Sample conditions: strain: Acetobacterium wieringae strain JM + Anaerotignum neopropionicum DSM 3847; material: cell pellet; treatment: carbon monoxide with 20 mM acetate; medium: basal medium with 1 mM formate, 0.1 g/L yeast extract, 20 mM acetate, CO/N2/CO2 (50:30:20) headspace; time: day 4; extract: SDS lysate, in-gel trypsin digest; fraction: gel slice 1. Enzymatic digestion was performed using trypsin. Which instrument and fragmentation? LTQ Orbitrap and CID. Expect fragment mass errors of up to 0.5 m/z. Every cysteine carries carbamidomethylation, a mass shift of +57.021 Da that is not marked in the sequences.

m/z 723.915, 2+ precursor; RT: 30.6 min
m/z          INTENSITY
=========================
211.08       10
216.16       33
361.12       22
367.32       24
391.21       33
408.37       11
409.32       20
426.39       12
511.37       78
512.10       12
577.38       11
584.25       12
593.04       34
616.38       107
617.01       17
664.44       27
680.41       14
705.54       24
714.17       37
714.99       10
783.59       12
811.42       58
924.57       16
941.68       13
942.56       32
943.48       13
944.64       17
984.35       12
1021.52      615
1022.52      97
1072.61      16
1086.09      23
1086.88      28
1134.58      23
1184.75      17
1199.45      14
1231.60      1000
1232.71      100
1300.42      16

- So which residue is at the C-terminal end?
  K (lysine).

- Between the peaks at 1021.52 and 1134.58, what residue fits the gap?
  A difference of 113.06 is observed; it matches leucine or isoleucine (L/I), residue mass 113.08.

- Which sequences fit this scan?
  #1 SKPLPIFSTDITK (confidence 99%)

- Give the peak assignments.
  1231.60 [y11], 1021.52 [y9], 616.38 [y11(2+)], 1232.71 [y11 isotope], 1022.52 [y9 isotope], 511.37 [y9(2+)], 811.42 [y7], 216.16 [b2], 664.44 [y6], 1134.58 [y10], 361.12 [y3]

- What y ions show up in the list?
  y3, y6, y7, y9, y10 and y11.

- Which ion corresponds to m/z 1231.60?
  Ion y11 is the peak at m/z 1231.60: the last 11 residues (PLPIFSTDITK), charge 1+.

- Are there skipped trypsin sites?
  None present.